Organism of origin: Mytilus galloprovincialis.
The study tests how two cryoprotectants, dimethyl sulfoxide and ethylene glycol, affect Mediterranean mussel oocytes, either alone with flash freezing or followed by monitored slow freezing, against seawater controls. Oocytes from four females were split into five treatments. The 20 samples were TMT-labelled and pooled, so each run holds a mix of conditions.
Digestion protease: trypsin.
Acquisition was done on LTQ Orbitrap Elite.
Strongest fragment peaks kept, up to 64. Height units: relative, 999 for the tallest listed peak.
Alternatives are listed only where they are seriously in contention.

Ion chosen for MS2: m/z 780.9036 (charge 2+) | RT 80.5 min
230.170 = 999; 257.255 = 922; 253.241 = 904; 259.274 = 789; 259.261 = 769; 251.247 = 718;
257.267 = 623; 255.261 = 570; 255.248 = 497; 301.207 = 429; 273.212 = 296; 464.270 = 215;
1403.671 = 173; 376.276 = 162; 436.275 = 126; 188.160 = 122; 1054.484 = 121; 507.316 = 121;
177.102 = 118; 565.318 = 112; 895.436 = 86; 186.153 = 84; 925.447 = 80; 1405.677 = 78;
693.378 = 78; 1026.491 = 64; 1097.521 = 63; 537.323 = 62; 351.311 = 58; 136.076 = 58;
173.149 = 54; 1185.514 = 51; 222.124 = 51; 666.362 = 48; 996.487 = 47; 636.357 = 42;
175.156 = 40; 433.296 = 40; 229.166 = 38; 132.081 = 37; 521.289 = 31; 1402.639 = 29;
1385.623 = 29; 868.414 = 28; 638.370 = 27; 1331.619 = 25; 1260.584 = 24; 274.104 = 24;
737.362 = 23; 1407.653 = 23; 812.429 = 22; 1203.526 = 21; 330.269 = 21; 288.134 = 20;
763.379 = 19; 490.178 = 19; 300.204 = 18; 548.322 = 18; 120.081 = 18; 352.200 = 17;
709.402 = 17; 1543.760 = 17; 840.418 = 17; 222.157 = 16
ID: [+229.1629]-AYTTDSGEMK[+229.1629]
Confidence: confident
Modified residues: a TMT 6/10/11-plex tag on the N-terminus and a TMT 6/10/11-plex tag on K10; Formula: C61[13C]8H111N13[15N]2O23S; From protein: Ion transport domain-containing protein (MGAL_10B009015, A0A8B6GIP7); Organism: Mytilus galloprovincialis; Observed mass: 1559.793 Da; Residues whose order the peaks leave open: D5-S6
Ions assigned:
230.170 = 999 (cleaved tag); 257.255 = 922 (?); 253.241 = 904 (?); 259.274 = 789 (?); 259.261 = 769 (?); 251.247 = 718 (?);
257.267 = 623 (?); 255.261 = 570 (?); 255.248 = 497 (?); 301.207 = 429 (b1); 273.212 = 296 (a1); 464.270 = 215 (b2);
1403.671 = 173 (?); 376.276 = 162 (y1); 436.275 = 126 (a2); 188.160 = 122 (?); 1054.484 = 121 (b8); 507.316 = 121 (y2);
177.102 = 118 (?); 565.318 = 112 (b3); 895.436 = 86 (y6); 186.153 = 84 (?); 925.447 = 80 (b7); 1405.677 = 78 (?);
693.378 = 78 (y4); 1026.491 = 64 (a8); 1097.521 = 63 (y8); 537.323 = 62 (a3); 351.311 = 58 (?); 136.076 = 58 (imm Y);
173.149 = 54 (?); 1185.514 = 51 (b9); 222.124 = 51 (?); 666.362 = 48 (b4); 996.487 = 47 (y7); 636.357 = 42 (y3);
175.156 = 40 (?); 433.296 = 40 (?); 229.166 = 38 (?); 132.081 = 37 (?); 521.289 = 31 (?); 1402.639 = 29 (?);
1385.623 = 29 (?); 868.414 = 28 (b6); 638.370 = 27 (a4); 1331.619 = 25 (?); 1260.584 = 24 (y9); 274.104 = 24 (internal SGE);
737.362 = 23 (?); 1407.653 = 23 (?); 812.429 = 22 (?); 1203.526 = 21 (?); 330.269 = 21 (?); 288.134 = 20 (?);
763.379 = 19 (b5-H2O); 490.178 = 19 (?); 300.204 = 18 (?); 548.322 = 18 (?); 120.081 = 18 (?); 352.200 = 17 (?);
709.402 = 17 (?); 1543.760 = 17 (?); 840.418 = 17 (?); 222.157 = 16 (?)